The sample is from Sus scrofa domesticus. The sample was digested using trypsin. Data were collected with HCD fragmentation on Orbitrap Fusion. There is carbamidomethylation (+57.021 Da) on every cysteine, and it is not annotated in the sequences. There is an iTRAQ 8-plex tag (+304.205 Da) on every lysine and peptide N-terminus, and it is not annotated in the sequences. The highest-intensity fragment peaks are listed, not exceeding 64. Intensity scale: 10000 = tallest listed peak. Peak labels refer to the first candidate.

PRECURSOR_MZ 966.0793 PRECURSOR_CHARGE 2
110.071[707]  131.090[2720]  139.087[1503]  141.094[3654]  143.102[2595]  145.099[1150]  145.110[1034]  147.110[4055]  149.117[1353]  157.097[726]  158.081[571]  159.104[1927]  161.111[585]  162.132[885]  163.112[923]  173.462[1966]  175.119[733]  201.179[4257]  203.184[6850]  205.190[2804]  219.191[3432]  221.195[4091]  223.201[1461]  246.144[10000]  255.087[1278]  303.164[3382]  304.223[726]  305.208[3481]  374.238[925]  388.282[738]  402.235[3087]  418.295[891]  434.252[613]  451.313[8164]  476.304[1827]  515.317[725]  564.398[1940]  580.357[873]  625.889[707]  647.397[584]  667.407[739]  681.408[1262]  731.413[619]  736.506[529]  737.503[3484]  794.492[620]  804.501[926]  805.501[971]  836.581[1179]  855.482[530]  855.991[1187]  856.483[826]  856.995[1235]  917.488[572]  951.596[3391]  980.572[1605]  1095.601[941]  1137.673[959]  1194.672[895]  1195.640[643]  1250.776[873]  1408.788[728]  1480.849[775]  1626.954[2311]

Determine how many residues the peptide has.
Length: 8 residues.

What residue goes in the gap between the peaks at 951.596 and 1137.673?
Gap 186.077: tryptophan (W), residue mass 186.079.

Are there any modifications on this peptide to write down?
Modifications to report: none.

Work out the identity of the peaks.
y1 +K at 451.313, y2 +E at 580.357, y3 +T at 681.408, y4 +L at 794.492, y5 +W at 980.572, y6 +D at 1095.601, y7 +V at 1194.672, b1 +K at 737.503, b2 +V at 836.581, b3 +D at 951.596, b4 +W at 1137.673, b5 +L at 1250.776, b5++ at 625.889, b7 +TE at 1480.849, b6-H2O++ at 667.407

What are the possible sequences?
KVDWLTEK, probability 0.99